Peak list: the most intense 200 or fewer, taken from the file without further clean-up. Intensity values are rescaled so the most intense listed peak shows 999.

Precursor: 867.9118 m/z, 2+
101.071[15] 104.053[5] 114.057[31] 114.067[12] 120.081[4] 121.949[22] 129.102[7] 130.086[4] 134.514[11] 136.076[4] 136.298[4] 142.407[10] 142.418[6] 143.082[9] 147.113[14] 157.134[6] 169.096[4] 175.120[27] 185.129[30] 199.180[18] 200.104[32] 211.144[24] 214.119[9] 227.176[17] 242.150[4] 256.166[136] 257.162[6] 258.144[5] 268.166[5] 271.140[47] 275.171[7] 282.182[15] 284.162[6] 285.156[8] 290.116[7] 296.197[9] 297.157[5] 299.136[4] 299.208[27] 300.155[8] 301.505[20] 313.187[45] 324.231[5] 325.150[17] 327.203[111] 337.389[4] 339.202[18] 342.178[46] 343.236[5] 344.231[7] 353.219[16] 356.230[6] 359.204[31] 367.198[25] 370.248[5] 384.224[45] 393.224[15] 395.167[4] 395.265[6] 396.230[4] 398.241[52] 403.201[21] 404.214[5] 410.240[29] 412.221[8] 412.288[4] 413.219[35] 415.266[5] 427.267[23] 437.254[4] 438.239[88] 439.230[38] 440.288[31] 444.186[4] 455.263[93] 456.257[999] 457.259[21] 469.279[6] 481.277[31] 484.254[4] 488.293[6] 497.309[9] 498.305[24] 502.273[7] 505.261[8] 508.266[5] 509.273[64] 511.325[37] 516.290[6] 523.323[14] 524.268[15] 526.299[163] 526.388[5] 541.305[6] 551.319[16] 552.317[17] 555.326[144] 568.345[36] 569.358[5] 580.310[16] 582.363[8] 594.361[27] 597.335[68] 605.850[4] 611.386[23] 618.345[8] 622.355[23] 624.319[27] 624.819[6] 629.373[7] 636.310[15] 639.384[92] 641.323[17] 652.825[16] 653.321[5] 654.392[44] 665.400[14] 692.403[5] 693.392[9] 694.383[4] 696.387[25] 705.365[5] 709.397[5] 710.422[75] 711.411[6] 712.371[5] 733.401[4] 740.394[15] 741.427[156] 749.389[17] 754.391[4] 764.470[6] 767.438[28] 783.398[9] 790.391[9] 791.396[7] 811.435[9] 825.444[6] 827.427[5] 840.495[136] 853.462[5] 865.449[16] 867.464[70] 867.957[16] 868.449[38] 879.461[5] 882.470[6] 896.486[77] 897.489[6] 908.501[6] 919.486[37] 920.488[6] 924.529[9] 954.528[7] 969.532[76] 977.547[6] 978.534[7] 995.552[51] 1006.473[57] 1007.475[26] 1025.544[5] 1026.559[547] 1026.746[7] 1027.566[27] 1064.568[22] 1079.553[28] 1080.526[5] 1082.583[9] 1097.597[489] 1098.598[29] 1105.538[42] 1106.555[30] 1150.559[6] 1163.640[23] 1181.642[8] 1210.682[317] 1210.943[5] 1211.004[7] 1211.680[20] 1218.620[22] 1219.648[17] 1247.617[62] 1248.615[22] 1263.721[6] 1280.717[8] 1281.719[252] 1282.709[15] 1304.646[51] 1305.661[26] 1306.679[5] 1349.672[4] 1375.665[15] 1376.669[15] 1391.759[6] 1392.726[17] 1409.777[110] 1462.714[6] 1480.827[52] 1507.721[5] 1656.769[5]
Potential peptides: {"GAGSSAGPAC[Carbamidomethyl]GLLQDAFR": 0.55}
Fragment annotation: 1247.617 (y11), 1304.646 (y12), 919.486 (y8), 175.120 (y1), 624.319 (y11++), 1305.661 (y12 isotope), 1248.615 (y11 isotope), 749.389 (y6), 652.825 (y12++), 1375.665 (y13), 1376.669 (y13 isotope), 101.071 (a2), 636.310 (y5), 393.224 (y3), 1462.714 (y14), 920.488 (y8 isotope), 1150.559 (y10), 624.819 (y11++ isotope), 120.081 (immonium F)

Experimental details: Sample conditions: organism: Gallus gallus; fraction: high-pH fraction 7. The protein sample was treated with trypsin for digestion. Fragmentation by HCD; spectra measured on Q Exactive.